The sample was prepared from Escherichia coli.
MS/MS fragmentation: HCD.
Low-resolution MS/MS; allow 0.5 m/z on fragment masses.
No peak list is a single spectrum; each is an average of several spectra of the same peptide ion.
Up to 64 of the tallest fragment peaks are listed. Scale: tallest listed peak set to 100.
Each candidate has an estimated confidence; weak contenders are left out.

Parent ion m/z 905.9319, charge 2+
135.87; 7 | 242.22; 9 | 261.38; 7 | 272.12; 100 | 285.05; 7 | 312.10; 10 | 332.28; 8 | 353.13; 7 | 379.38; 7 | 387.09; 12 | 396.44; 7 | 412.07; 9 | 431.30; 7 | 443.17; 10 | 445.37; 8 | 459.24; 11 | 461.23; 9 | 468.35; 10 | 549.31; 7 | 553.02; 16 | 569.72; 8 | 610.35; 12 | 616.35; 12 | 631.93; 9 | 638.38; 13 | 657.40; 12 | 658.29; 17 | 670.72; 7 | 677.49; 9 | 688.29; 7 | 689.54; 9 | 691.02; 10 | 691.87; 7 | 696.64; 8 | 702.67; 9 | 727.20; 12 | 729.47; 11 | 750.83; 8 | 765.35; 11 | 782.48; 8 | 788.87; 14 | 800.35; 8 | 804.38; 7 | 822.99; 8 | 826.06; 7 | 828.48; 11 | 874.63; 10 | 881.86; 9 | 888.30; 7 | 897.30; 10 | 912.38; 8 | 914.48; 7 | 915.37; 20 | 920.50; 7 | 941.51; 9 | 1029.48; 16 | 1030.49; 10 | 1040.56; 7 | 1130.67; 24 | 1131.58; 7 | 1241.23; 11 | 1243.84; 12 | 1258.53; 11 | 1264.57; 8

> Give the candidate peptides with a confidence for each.
Q(pyro)AELQQTNDAATVADPR
Est. probability: 99%

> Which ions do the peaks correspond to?
- y2, 272.12
- y3, 387.09
- y6, 658.29
- y7, 729.47
- y8, 800.35
- y9, 915.37
- y10, 1029.48
- y12, 1258.53
- y14²⁺, 750.83
- b3, 312.10
- b7-NH3, 765.35
- y10 13C, 1030.49

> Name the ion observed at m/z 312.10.
The ion observed at m/z 312.10 is b3. It represents the first 3 residues (QAE), charge 1+.

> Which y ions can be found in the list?
y2, y3, y6, y7, y8, y9, y10, y12 and y14.

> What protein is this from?
Ion-translocating oxidoreductase complex subunit C (rsxC, P77611), residues 539 to 555.